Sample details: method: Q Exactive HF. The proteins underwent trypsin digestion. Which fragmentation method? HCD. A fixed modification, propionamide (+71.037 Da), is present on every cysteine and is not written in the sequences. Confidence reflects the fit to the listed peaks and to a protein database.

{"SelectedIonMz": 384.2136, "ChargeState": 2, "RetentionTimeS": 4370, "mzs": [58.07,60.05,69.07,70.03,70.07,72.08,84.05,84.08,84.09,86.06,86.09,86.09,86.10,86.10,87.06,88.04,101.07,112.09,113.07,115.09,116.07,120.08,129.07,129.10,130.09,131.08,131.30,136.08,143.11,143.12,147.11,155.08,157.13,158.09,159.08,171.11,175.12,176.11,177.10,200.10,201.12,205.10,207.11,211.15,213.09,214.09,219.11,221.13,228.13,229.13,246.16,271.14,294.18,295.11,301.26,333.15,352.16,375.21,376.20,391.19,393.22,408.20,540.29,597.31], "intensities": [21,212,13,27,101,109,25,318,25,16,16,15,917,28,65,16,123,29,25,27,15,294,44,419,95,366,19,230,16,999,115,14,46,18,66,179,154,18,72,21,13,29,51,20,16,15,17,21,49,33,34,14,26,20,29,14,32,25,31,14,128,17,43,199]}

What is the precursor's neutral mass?
Applying (m/z − 1.00728) × 2 yields 766.413 Da.

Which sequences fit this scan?
* GLGFFAR [99%]

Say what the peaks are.
86.10 Imm-L/I
112.09 Imm-R-NH3
120.08 Imm-F
143.12 a2
158.09 y1-NH3
171.11 b2
175.12 y1
177.10 int GF-CO
205.10 int GF
219.11 int FA
228.13 b3
229.13 y2-NH3
246.16 y2
352.16 int GFF
375.21 b4
376.20 y3-NH3
393.22 y3
540.29 y4
597.31 y5

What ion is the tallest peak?
The peak at m/z 143.12 is the ion a2, which here means the first 2 residues (GL), charge 1+, minus CO.

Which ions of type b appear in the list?
b2, b3 and b4.

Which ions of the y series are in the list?
y1, y2, y3, y4 and y5.